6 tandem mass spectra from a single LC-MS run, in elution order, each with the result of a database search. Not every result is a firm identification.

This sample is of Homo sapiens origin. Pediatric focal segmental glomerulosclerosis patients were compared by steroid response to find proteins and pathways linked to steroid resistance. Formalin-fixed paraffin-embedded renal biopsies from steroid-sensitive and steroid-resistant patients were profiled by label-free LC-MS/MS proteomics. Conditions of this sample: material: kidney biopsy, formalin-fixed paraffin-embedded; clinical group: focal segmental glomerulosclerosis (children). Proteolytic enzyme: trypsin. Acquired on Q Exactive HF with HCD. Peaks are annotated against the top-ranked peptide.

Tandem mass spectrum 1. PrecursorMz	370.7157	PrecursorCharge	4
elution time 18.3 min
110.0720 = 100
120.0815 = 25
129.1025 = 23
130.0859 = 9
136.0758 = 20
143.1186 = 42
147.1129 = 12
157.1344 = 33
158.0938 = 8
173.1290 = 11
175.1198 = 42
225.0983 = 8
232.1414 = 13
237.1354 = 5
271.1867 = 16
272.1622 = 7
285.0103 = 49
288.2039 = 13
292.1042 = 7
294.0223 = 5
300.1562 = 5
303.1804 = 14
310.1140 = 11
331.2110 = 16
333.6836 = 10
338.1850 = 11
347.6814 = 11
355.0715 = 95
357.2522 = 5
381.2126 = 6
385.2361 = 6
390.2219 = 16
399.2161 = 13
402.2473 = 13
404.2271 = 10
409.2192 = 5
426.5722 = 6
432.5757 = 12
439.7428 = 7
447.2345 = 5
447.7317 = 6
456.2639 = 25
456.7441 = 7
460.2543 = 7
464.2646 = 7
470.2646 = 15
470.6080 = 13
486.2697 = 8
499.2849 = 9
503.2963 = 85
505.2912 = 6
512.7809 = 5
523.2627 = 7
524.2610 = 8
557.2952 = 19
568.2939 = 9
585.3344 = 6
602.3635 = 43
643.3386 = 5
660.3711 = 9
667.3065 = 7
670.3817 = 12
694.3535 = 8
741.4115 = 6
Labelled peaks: imm. H at 110.0720, a2 at 157.1344, y1-17 at 158.0938, y1 at 175.1198, y2 at 288.2039, internal-ELG at 300.1562, internal-GDH at 310.1140, internal-HVT at 338.1850, y3 at 402.2473, y11^3 at 432.5757, b8^2 at 439.7428, y8-18^2 at 447.2345, y8-17^2 at 447.7317, y12^3 at 470.2646, y4-17 at 486.2697, y4 at 503.2963, y9^2 at 512.7809, y10-18^2 at 568.2939, y5-17 at 585.3344, y5 at 602.3635, b7 at 741.4115
Top candidate: AIK(me)ELGDHVTNLR
Estimated probability: 65%
Close rivals: AIKE(me)LGDHVTNLR - 20%

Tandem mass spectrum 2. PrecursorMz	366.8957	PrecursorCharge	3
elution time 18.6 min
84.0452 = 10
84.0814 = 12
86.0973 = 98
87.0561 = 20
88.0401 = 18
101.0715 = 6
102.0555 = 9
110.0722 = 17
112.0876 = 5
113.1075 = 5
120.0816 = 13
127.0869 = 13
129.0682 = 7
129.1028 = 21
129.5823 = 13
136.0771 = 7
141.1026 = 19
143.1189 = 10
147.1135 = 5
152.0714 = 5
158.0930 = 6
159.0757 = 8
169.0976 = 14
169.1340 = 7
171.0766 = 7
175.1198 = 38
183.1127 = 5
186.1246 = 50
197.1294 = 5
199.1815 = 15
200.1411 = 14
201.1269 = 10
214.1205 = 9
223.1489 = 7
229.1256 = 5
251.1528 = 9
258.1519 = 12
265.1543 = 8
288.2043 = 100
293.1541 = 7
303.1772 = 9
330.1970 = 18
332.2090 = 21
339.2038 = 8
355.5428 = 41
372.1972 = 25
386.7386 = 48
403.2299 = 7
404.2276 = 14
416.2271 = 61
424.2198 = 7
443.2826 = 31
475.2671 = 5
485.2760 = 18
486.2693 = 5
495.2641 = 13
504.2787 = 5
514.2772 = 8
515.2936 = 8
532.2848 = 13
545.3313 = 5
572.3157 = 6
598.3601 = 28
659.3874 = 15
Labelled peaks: imm. L/I at 86.0973, a1 at 87.0561, imm. D at 88.0401, imm. R-17 at 112.0876, y1-17 at 158.0930, y1 at 175.1198, a2 at 186.1246, b2 at 214.1205, y2 at 288.2043, y5^2 at 330.1970, y6^2 at 386.7386, y3 at 403.2299, y7^2 at 443.2826, internal-INK(me)D at 485.2760, y5 at 659.3874
Top candidate: NVLINK(me)DIR
Estimated probability: 85%

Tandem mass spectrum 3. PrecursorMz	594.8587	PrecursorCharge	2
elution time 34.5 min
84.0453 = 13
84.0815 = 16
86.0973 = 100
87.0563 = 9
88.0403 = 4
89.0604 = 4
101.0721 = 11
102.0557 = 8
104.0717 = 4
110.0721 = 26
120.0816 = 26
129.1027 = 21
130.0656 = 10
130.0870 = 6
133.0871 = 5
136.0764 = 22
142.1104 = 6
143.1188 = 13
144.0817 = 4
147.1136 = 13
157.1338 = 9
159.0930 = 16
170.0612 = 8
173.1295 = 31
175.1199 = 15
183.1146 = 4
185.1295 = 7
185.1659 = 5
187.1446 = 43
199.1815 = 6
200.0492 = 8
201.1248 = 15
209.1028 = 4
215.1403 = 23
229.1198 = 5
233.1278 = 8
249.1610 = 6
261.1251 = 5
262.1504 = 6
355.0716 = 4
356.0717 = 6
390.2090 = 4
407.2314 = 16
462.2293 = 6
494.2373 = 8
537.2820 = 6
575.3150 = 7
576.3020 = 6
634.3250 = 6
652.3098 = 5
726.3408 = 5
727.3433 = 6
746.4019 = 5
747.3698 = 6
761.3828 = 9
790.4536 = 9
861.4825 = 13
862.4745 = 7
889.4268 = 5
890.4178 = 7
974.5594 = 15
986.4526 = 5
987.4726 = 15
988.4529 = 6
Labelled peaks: imm. K-17 at 84.0815, imm. L/I at 86.0973, imm. N at 87.0563, y1-18 at 129.1027, y1-17 at 130.0870, imm. Y at 136.0764, y1 at 147.1136, a2 at 187.1446, b2 at 215.1403, y3-17 at 390.2090, y3 at 407.2314, y6 at 790.4536, y7 at 861.4825, y8 at 974.5594
Top candidate: TLLAK(fo)NLPYK
Estimated probability: 90%

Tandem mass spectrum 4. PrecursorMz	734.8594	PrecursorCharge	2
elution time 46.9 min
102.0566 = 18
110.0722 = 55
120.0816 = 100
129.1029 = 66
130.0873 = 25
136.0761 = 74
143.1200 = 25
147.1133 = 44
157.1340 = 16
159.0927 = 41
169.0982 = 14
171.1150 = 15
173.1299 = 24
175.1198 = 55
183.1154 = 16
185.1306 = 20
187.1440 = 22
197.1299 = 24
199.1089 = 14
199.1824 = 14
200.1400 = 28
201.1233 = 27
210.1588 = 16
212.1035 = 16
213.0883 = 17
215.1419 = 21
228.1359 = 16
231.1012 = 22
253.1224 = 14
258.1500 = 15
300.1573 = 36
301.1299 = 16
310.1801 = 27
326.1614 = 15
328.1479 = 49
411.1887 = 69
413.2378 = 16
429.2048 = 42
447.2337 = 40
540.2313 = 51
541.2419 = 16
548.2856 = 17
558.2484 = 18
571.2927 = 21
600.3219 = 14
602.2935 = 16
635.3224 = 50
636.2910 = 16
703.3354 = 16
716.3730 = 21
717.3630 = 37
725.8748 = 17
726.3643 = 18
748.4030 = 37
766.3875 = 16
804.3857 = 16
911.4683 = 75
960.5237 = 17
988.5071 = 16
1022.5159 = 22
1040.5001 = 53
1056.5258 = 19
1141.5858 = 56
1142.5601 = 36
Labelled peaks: imm. E at 102.0566, imm. H at 110.0722, y1-18 at 129.1029, y1-17 at 130.0873, imm. Y at 136.0761, y1 at 147.1133, internal-LS-28 at 173.1299, internal-LS-18 at 183.1154, internal-LT-28 at 187.1440, internal-LT-18 at 197.1299, internal-LS at 201.1233, internal-TE-18 at 213.0883, internal-LT at 215.1419, internal-TE at 231.1012, a3 at 300.1573, internal-HY at 301.1299, y2 at 310.1801, b3 at 328.1479, b4-18 at 411.1887, b4 at 429.2048, y3 at 447.2337, b5-18 at 540.2313, y4 at 548.2856, b5 at 558.2484, y9^2 at 571.2927, y5 at 635.3224, y6 at 748.4030, y7 at 911.4683, y8-18 at 1022.5159, y8 at 1040.5001
Top candidate: (fo)-ADLTEYLSTHYK
Estimated probability: 90%

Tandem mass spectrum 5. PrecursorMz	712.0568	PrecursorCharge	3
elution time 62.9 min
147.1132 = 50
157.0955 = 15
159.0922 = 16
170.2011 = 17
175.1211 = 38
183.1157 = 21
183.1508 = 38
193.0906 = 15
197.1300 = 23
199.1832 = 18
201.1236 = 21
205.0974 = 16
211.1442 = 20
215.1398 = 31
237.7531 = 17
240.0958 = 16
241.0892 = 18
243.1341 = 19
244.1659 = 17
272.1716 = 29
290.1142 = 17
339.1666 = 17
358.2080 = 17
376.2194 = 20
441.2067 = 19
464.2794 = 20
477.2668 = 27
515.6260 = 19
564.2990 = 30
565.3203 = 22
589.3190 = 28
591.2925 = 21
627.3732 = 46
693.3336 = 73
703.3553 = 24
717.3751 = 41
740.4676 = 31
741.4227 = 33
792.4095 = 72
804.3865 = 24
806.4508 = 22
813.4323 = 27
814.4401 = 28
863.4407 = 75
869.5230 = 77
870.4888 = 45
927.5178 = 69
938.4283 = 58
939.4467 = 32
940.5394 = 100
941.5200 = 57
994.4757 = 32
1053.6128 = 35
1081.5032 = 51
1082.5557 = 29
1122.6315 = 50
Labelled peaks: y1 at 147.1132, y2-17 at 201.1236, internal-EL-28 at 215.1398, internal-EL at 243.1341, a2 at 244.1659, internal-SMA at 290.1142, y4-18 at 358.2080, y4 at 376.2194, y5 at 477.2668, y6 at 564.2990, b5 at 627.3732, y7 at 693.3336, b6 at 740.4676, y8 at 792.4095, y9 at 863.4407, b8 at 940.5394, y10 at 994.4757, b9 at 1053.6128, y11 at 1081.5032, b10-18 at 1122.6315
Top candidate: K(me)ELLELEALSMAVESTGTAK
Estimated probability: 55%
Close rivals: KELLE(me)LEALSMAVESTGTAK - 15%; KE(me)LLELEALSMAVESTGTAK - 15%

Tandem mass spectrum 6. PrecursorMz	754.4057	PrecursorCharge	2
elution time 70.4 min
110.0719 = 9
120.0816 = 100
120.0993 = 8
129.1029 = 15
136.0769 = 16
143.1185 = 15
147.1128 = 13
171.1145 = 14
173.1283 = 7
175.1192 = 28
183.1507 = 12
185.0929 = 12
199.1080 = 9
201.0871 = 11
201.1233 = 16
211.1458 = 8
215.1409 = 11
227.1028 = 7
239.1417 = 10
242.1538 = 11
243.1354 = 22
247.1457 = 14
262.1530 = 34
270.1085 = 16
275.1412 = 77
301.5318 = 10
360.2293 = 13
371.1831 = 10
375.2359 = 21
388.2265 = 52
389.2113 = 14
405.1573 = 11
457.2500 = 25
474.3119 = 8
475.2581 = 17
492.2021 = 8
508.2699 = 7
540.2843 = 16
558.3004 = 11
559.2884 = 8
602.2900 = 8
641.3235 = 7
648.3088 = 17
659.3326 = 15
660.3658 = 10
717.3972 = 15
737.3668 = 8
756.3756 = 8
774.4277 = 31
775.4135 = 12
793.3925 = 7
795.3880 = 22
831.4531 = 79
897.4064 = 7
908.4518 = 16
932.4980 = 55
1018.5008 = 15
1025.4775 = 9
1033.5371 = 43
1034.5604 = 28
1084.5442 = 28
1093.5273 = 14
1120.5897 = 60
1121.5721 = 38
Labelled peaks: imm. F at 120.0816, internal-LS-28 at 173.1283, y1 at 175.1192, internal-LS at 201.1233, a2 at 247.1457, y2 at 262.1530, b2 at 275.1412, a3 at 360.2293, y3 at 375.2359, b3 at 388.2265, b4-18 at 457.2500, y4 at 474.3119, b4 at 475.2581, y10-18^2 at 508.2699, b5-18 at 558.3004, b6-18 at 659.3326, y6 at 717.3972, y7 at 774.4277, y8 at 831.4531, y9 at 932.4980, y10 at 1033.5371, y11 at 1120.5897
Top candidate: (fo)-VFLSTTGGGWVISR
Estimated probability: 90%